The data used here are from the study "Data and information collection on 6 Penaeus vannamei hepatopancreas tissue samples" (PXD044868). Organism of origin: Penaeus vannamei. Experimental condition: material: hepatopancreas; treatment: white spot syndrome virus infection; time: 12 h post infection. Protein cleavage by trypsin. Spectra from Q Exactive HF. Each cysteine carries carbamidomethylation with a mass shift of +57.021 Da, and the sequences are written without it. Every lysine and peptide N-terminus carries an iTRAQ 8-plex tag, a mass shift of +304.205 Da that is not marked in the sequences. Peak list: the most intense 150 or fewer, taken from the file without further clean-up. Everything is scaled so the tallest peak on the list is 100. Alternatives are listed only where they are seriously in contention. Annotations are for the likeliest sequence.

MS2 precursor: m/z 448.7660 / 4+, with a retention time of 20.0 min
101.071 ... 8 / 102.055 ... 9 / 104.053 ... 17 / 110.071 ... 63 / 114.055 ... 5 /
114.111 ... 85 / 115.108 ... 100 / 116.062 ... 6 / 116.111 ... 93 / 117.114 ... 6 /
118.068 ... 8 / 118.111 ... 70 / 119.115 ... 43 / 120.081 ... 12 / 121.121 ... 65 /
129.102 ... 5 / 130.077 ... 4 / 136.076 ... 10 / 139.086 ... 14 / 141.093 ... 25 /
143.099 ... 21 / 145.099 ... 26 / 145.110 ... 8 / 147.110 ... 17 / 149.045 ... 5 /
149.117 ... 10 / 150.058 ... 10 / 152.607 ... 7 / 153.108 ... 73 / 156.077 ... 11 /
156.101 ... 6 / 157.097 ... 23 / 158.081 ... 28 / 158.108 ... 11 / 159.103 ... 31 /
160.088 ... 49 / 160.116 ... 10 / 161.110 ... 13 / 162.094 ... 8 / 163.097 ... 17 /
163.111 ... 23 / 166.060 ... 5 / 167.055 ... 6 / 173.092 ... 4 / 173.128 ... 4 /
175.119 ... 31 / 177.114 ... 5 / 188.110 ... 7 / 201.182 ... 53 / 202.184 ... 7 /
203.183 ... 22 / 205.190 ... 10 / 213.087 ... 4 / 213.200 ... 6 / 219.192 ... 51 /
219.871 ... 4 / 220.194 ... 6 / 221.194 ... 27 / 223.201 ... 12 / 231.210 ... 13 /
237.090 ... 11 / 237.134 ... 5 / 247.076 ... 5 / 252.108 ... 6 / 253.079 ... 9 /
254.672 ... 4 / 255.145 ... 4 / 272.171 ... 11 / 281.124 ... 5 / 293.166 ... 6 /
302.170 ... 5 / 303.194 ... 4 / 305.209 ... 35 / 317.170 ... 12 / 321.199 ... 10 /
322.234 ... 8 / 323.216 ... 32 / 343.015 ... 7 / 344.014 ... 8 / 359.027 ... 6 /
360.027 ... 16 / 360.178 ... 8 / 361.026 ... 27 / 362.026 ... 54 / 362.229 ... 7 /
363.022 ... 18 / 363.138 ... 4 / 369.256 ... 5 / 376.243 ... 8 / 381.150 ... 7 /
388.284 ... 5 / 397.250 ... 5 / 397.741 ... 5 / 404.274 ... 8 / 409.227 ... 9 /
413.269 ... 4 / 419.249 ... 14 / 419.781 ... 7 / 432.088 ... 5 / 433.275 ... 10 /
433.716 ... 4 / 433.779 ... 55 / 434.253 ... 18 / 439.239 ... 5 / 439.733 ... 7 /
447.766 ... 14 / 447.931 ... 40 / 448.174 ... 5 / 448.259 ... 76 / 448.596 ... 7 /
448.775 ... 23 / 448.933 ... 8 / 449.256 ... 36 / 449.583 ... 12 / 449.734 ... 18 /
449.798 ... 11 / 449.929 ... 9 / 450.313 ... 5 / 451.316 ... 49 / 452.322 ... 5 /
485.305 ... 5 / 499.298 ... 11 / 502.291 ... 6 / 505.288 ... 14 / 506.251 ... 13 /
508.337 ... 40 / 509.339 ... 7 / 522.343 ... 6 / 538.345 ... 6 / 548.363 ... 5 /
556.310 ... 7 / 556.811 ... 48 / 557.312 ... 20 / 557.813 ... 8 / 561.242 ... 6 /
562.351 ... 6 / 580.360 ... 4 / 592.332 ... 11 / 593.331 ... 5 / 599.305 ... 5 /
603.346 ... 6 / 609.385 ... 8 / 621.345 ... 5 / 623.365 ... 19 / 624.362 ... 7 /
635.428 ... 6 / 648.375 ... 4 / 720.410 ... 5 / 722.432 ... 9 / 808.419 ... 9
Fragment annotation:
| m/z | ion |
|---|---|
| 102.055 | imm(E) |
| 104.053 | imm(M) |
| 114.111 | reporter |
| 115.108 | reporter |
| 116.111 | reporter |
| 117.114 | reporter |
| 118.111 | reporter |
| 119.115 | reporter |
| 121.121 | reporter |
| 254.672 | y(2)++ |
| 305.209 | tag ion |
| 433.779 | b(2)++ |
| 434.253 | b(1) |
| 451.316 | y(1) |
| 452.322 | y(1) isotope |
| 499.298 | b(3)++ |
| 508.337 | y(2) |
| 509.339 | y(2) isotope |
| 556.811 | b(4)++ |
| 557.312 | b(4)++ isotope |
| 557.813 | b(4)++ 2nd isotope |
| 592.332 | b(5)++ |
| 609.385 | y(3) |
Sequences that fit:
#1 EKMDATGK, firm
Calculated monoisotopic mass: 1791.0328 Da; Precursor mass error: +1.1 ppm; Matched intensity: 33%; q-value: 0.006; Source protein: Putative malate dehydrogenase, cytoplasmic isoform X2 (C7M84_016800, A0A423SLW8); Residues: 206-213; Taxon: Penaeus vannamei